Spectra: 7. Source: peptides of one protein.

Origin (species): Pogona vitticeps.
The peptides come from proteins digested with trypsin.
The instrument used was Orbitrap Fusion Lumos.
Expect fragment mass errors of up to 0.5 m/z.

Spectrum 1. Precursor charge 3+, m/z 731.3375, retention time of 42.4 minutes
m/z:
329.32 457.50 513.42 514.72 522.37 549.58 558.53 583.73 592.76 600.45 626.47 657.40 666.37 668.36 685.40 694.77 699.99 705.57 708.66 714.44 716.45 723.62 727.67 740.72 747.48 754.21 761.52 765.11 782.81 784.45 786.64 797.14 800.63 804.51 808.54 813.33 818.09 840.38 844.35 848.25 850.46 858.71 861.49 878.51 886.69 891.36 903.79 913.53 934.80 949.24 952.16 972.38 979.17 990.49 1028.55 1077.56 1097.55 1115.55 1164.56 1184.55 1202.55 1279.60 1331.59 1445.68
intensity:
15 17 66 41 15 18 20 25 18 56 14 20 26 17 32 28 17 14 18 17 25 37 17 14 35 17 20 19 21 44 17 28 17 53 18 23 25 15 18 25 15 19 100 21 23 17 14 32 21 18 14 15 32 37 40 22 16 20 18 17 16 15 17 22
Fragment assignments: 329.32 = y3 +PGR, 513.42 = y5 +PS, 600.45 = y6 +S, 747.48 = y7 +F, 804.51 = y8 +G, 861.49 = y9 +G, 990.49 = y10 +E, 1077.56 = y11 +S, 1164.56 = y12 +S, 1279.60 = y13 +D, 522.37 = b4, 685.40 = b5 +Y, 784.45 = b6 +V, 913.53 = b7 +E, 457.50 = b7^2, 1028.55 = b8 +D, 514.72 = b8^2, 1115.55 = b9 +S, 558.53 = b9^2, 1202.55 = b10 +S, 1331.59 = b11 +E, 666.37 = b11^2, 694.77 = b12^2 +G, 1445.68 = b13 +G, 723.62 = b13^2, 797.14 = b14^2 +F, 840.38 = b15^2 +S, 668.36 = b5-NH3, 1097.55 = b9-H2O, 1184.55 = b10-H2O, 714.44 = b13-H2O^2, 657.40 = a5 or b11-H2O^2
Candidates:
- LRHDYVEDSSEGGFSPSPGR (prob. 99%)

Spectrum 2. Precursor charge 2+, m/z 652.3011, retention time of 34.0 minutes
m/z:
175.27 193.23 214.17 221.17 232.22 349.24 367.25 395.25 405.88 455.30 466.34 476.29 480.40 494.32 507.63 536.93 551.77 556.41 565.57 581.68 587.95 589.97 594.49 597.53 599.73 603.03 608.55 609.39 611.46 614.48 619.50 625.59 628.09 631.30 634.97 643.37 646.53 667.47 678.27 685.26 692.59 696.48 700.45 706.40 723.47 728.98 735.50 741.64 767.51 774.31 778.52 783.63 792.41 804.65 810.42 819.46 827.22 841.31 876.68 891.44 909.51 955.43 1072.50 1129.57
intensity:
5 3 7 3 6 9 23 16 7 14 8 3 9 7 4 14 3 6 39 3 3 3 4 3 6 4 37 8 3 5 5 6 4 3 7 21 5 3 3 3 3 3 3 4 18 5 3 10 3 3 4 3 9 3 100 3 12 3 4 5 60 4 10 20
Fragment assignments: 349.24 = y3 +SSR, 480.40 = y4 +M, 608.55 = y5 +K, 723.47 = y6 +D, 810.42 = y7 +S, 405.88 = y7^2, 909.51 = y8 +V, 455.30 = y8^2, 1072.50 = y9 +Y, 536.93 = y9^2, 232.22 = b3 +SSG, 395.25 = b4 +Y, 494.32 = b5 +V, 696.48 = b7 +SD, 955.43 = b9 +KM, 706.40 = y6-NH3, 792.41 = y7-H2O, 891.44 = y8-H2O, 214.17 = b3-H2O, 476.29 = b5-H2O, 678.27 = b7-H2O, 367.25 = a4, 466.34 = a5, 565.57 = y10^2 or b11^2, 1129.57 = y10 or b11, 643.37 = p-H2O^2, 609.39 = y5 iso1
Candidates:
- SSGYVSDKMSSR (prob. 99%)

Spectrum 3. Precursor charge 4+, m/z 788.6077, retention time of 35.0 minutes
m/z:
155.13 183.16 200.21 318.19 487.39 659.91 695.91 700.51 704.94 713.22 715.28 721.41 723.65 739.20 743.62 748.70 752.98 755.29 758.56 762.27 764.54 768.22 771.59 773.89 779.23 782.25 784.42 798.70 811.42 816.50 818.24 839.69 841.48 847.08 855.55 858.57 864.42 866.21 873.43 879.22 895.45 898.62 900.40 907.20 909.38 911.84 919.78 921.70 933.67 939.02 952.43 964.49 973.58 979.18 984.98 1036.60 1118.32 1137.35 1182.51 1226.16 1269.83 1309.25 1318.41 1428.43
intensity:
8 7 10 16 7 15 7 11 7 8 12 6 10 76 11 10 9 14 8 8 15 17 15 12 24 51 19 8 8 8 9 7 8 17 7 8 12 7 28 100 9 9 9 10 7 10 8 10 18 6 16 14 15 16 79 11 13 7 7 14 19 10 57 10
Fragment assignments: 816.50 = y7, 743.62 = y13^2, 1036.60 = y18^2, 1118.32 = y19^2 +Y, 1182.51 = y20^2 +E, 1226.16 = y21^2 +S, 1269.83 = y22^2 +S, 847.08 = y22^3, 1318.41 = y23^2 +P, 879.22 = y23^3, 933.67 = y24^3 +Y, 1428.43 = y25^2 +G, 952.43 = y25^3, 984.98 = y26^3 +P, 200.21 = b2 +AQ, 1309.25 = y23-H2O^2, 183.16 = b2-NH3, 900.40 = b9-NH3, 784.42 = p-H2O^4
Candidates:
- AQPGYPSSEYSQQSRQPSGYHHTSESQK (prob. 99%)

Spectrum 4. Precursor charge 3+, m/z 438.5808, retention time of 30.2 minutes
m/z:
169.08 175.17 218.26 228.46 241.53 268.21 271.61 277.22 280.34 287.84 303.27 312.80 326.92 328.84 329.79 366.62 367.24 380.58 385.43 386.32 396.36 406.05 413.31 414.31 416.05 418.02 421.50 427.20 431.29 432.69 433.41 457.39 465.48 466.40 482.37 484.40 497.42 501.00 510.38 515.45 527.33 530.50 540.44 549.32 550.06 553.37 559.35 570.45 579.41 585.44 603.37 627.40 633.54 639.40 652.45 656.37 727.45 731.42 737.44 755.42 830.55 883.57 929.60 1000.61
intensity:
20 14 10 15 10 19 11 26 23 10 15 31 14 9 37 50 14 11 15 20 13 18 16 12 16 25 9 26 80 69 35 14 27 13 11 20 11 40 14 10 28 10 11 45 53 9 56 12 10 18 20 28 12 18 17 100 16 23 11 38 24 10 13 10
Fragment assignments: 175.17 = y1 +R, 303.27 = y2 +Q, 431.29 = y3 +Q, 559.35 = y4 +K, 280.34 = y4^2, 329.79 = y5^2 +V, 515.45 = y8^2 +LEE, 527.33 = b4, 656.37 = b5 +E, 328.84 = b5^2, 755.42 = b6 +V, 883.57 = b7 +K, 570.45 = b9^2 +QQ, 268.21 = b2-NH3, 737.44 = b6-H2O, 433.41 = b7-H2O^2, 497.42 = b8-H2O^2, 432.69 = p-H2O^3
Candidates:
- QRLEEVKQQR (prob. 99%)

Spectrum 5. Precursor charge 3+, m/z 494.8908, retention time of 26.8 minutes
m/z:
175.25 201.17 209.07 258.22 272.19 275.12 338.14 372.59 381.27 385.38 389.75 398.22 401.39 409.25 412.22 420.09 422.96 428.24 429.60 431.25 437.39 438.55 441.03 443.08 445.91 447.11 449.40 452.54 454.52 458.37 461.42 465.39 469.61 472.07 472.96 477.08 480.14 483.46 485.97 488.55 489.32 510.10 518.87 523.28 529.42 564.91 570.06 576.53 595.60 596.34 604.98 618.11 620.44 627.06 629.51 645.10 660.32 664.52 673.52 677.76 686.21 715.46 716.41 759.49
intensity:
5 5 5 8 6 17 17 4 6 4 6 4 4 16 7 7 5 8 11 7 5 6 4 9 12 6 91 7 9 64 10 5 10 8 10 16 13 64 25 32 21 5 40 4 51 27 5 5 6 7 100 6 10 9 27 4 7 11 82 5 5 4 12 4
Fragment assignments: 523.28 = y5, 660.32 = y6 +H, 437.39 = y8^2 +GR, 518.87 = y9^2 +Y, 604.98 = y11^2 +GD, 673.52 = y12^2 +H, 449.40 = y12^3, 275.12 = b2 +HH, 412.22 = b7^2, 664.52 = y12-H2O^2
Candidates:
- HHGDYGRHSSSSR (prob. 99%)

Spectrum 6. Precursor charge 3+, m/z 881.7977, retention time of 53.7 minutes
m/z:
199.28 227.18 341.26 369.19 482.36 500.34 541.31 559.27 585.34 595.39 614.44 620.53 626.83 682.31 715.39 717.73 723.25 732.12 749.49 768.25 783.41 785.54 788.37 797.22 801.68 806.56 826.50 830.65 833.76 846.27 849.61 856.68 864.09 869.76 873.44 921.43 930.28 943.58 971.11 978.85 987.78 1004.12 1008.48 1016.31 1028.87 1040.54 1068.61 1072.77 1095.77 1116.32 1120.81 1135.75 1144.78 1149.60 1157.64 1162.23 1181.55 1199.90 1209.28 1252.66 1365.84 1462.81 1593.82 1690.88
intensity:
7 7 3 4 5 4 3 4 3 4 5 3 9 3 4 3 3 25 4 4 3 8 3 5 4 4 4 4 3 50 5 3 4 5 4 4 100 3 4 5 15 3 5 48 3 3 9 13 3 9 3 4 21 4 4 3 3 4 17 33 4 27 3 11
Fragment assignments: 715.39 = y7, 1068.61 = y10 +PKQ, 1252.66 = y12 +PS, 626.83 = y12^2, 1365.84 = y13 +L, 1462.81 = y14 +P, 732.12 = y14^2, 1593.82 = y15 +M, 1690.88 = y16 +P, 846.27 = y16^2, 930.28 = y18^2 +PA, 987.78 = y19^2 +D, 1016.31 = y20^2 +G, 1072.77 = y21^2 +L, 1116.32 = y22^2 +S, 1144.78 = y23^2 +G, 1209.28 = y24^2 +E, 227.18 = b2 +LL, 785.54 = b8, 1181.55 = b12, 341.26 = y3-H2O, 826.50 = y8-NH3, 595.39 = b6-H2O, 199.28 = a2, 585.34 = a6
Candidates:
- LLEGSLGDPAPMPLPSPKQTPTGSPR (prob. 99%)

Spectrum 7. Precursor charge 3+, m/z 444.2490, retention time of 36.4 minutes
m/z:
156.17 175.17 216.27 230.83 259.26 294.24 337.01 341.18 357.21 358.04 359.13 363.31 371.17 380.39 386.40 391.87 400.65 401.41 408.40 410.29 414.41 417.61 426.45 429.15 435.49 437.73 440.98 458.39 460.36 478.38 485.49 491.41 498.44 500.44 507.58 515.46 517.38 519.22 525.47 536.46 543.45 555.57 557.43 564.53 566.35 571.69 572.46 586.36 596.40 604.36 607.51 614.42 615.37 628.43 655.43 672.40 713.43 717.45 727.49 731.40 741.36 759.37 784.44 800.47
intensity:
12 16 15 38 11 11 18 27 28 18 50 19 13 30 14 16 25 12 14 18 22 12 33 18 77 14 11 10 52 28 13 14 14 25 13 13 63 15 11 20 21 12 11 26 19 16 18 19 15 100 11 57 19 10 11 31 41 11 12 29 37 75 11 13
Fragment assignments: 175.17 = y1 +R, 363.31 = y3 +ST, 460.36 = y4 +P, 230.83 = y4^2, 517.38 = y5 +G, 604.36 = y6 +S, 717.45 = y7 +I, 359.13 = y7^2, 414.41 = b4, 485.49 = b5 +A, 614.42 = b6 +E, 727.49 = b7 +I, 596.40 = b6-H2O, 386.40 = a4, 259.26 = y2-NH3 or y5^2, 615.37 = b6 iso1
Candidates:
- VKSVAEISGPSTR (prob. 99%)

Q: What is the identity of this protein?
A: Protein bassoon isoform X1 (BSN, A0ABM5FKL8).